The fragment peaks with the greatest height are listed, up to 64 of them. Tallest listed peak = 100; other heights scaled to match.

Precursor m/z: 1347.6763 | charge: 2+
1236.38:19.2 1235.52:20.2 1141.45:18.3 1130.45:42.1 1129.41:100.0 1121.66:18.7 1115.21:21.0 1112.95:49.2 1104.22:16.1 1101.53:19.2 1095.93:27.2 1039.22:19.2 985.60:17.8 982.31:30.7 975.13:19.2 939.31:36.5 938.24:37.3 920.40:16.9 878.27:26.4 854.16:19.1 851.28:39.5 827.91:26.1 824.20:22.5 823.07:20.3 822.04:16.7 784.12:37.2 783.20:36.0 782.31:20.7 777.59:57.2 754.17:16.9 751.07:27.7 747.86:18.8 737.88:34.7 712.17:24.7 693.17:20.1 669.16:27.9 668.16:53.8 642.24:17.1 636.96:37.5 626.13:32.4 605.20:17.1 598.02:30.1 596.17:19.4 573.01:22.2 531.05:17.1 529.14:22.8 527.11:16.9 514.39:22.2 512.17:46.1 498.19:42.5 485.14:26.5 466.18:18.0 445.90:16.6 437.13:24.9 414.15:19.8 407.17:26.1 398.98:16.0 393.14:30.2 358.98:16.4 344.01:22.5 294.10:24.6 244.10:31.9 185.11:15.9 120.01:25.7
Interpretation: LVLNMAENLDQSMPVTSITN(deam)EVFK, 65%; else another sequence or form, 35%
Precursor neutral mass: 2693.338 Da
Peak annotations: y7 851.28; y5 636.96; y8 938.24; y6 737.88; y3 393.14; imm F 120.01; y2 294.10; y11 1235.52; y11 M+1 1236.38; y9 1039.22; b6 642.24; b7-NH3 754.17; a2 185.11

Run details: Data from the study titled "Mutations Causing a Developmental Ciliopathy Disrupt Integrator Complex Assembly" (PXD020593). Organisms in this study: Drosophila melanogaster and Homo sapiens. The sample: strain: S2. The sample was digested using trypsin. Which instrument? Orbitrap Fusion. Fragment tolerance: 0.5 m/z.